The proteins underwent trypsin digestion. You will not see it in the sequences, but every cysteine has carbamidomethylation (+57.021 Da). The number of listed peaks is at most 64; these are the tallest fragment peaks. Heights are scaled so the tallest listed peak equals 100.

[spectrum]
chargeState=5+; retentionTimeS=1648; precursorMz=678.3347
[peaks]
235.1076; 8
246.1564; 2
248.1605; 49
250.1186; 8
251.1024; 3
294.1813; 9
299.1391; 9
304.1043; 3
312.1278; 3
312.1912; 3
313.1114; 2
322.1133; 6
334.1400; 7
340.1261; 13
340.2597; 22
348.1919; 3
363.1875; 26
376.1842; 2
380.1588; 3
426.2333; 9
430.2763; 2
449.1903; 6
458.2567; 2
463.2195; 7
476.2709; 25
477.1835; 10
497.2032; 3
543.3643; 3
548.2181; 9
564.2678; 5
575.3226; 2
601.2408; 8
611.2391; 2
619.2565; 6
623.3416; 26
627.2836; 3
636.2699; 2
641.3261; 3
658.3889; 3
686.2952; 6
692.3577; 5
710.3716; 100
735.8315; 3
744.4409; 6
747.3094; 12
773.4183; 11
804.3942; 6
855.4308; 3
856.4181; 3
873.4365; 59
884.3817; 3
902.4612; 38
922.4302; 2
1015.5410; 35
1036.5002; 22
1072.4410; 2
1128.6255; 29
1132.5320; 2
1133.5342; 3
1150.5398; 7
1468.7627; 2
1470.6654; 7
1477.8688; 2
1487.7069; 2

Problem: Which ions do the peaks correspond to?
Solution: 248.1605 [y2 +TK] | 363.1875 [y3 +D] | 476.2709 [y4 +L] | 623.3416 [y5 +F] | 710.3716 [y6 +S] | 873.4365 [y7 +Y] | 1036.5002 [y8 +Y] | 1150.5398 [y9 +N] | 340.1261 [b3 +DSH] | 477.1835 [b4 +H] | 548.2181 [b5 +A] | 619.2565 [b6 +A] | 747.3094 [b7 +Q] | 884.3817 [b8 +H] | 1072.4410 [b10 +GM] | 601.2408 [b11++ +E] | 686.2952 [b13++ +LG] | 1470.6654 [b14 +V] | 735.8315 [b14++] | 856.4181 [b16++ +KI] | 922.4302 [b25+++] | 458.2567 [y4-H2O] | 692.3577 [y6-H2O] | 855.4308 [y7-H2O] | 1132.5320 [y9-H2O] | 322.1133 [b3-H2O] | 312.1278 [a3] | 449.1903 [a4] | 235.1076 [int. SF] | 251.1024 [int. YS] | 294.1813 [int. IPT-H2O] | 312.1912 [int. IPT] | 348.1919 [int. SFL] | 376.1842 [int. FLD] | 426.2333 [int. PTIN] | 463.2195 [int. SFLD] | 641.3261 [int. PTINTN] | 1133.5342 [y9-H2O 13C]

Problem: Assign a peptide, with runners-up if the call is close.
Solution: DSHHAAQHGMELGVKIPTINTNYYSFLDTK
Confidence: very high